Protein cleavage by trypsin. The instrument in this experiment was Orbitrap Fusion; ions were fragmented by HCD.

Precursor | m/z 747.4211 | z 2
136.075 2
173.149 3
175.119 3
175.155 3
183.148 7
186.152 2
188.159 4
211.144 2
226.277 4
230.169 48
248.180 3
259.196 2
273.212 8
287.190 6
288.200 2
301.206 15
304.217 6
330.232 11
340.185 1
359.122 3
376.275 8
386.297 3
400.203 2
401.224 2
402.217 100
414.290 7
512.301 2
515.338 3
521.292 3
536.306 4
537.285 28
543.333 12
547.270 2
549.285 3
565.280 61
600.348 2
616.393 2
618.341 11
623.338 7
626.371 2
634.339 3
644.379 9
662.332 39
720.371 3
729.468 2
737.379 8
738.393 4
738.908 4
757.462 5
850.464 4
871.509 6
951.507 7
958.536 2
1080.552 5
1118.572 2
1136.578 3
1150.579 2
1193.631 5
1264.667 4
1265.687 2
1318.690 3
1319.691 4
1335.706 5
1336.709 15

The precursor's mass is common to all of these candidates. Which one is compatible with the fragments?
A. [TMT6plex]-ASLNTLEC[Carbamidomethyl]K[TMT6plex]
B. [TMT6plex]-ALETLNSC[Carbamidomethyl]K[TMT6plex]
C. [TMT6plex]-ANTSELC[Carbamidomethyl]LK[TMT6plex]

B, sequence [TMT6plex]-ALETLNSC[Carbamidomethyl]K[TMT6plex]. Count of matched b and y ions: 6 for A, 16 for B and 4 for C.

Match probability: 99%
Interpreted peaks: 230.169 whole tag; 301.206 b1; 543.333 b3; 644.379 b4; 273.212 a1; 737.379 y4; 376.275 y1; 414.290 b2; 951.507 y6; 623.338 y3; 871.509 b6; 757.462 b5; 1080.552 y7; 1193.631 y8; 850.464 y5; 536.306 y2; 738.908 precursor-NH3^2; 515.338 a3; 386.297 a2; 729.468 a5; 958.536 b7; 1118.572 b8; 626.371 b4-H2O